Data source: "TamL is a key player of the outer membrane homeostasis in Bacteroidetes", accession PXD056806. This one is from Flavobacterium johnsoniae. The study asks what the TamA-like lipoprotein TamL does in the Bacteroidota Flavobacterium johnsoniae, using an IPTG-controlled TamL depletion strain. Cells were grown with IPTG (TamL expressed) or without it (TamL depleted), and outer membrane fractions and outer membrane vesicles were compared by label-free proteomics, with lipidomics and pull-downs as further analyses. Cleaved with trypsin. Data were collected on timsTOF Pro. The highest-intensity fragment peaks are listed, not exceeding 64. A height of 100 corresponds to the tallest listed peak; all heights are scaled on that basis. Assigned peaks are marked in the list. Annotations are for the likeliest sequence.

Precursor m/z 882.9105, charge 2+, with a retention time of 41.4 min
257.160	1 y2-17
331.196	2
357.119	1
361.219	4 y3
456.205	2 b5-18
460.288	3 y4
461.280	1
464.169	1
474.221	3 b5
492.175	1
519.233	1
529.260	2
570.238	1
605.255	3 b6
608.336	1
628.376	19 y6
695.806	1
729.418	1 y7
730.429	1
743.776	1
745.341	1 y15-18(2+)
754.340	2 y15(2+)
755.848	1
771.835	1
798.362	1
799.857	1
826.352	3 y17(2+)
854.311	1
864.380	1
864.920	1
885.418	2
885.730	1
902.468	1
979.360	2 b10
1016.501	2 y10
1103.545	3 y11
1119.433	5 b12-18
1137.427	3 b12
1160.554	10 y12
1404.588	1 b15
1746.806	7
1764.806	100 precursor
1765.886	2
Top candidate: LGSTDMGSDDGTPAVSVR [99%]
Modified residues: none
Intensity explained: 82%
Cleavages seen: 11 of 17
Measured neutral mass: 1763.806 Da